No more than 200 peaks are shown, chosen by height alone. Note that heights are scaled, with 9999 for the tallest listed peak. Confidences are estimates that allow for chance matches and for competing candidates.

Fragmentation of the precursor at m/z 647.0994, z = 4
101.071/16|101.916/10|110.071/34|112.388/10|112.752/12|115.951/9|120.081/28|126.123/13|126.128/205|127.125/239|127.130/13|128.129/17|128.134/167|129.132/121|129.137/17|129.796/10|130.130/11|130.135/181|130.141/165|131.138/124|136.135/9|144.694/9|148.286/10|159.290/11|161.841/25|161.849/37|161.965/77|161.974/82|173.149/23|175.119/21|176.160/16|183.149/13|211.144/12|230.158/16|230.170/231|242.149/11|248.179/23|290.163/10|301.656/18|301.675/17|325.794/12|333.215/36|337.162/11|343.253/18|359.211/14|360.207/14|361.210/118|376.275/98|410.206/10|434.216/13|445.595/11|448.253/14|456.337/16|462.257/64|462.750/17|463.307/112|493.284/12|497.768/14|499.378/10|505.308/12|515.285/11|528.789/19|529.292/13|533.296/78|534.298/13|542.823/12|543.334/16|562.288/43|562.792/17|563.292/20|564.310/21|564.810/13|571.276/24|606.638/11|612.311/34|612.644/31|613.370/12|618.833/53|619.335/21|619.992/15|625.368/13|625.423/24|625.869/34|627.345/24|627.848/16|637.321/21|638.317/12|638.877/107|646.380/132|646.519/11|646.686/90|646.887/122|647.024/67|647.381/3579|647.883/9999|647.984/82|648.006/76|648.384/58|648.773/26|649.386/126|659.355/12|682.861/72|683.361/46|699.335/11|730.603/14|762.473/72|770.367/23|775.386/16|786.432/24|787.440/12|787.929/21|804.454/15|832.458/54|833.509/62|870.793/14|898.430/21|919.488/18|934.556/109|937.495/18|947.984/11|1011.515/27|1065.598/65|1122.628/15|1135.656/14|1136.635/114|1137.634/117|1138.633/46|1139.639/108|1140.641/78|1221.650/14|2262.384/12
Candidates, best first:
  (tmt)-AIEWGHAELQPLLQAQHQMR, 0.99
Molecular formula: C112[13C]4H182N33[15N]O31S | Monoisotopic mass: 2584.3536 Da | Matched intensity: 11% | Measured neutral mass: 2584.368 Da
Peak assignments: 101.071 = Q immonium; 110.071 = H immonium; 126.123 = tag reporter; 126.128 = tag reporter; 127.125 = tag reporter; 127.130 = tag reporter; 128.129 = tag reporter; 128.134 = tag reporter; 129.132 = tag reporter; 129.137 = tag reporter; 130.130 = tag reporter; 130.135 = tag reporter; 130.141 = tag reporter; 131.138 = tag reporter; 175.119 = y1; 230.170 = intact tag; 434.216 = y3; 497.768 = b7++; 543.334 = b3; 562.288 = b8++; 562.792 = b8++ isotope; 563.292 = b8++ 2nd isotope; 571.276 = y4; 618.833 = b9++; 619.335 = b9++ isotope; 682.861 = b10++; 683.361 = b10++ isotope; 699.335 = y5; 770.367 = y6; 786.432 = b5; 787.440 = b5 isotope; 787.929 = b12++; 898.430 = y7; 1011.515 = y8; 1221.650 = y10
Likely also present: (tmt)-MTALWSK(tmt) (2+), giving 376.275 = y1; 462.257 = b2; 463.307 = y2; 533.296 = b3; 646.380 = b4; 649.386 = y3; 762.473 = y4; 832.458 = b5; 833.509 = y5; 919.488 = b6; 934.556 = y6

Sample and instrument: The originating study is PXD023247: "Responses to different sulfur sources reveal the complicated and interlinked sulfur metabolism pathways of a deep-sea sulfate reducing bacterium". Taxon: Oceanidesulfovibrio marinus. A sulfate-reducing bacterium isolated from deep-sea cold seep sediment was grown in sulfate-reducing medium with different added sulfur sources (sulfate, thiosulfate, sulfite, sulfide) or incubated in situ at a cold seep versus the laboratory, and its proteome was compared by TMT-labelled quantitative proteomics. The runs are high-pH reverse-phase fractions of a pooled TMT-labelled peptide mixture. Experimental condition: run type: fraction series; strain: CS1; material: cells. Proteins were subjected to digestion with trypsin. Spectra from Q Exactive Plus, fragmentation method HCD.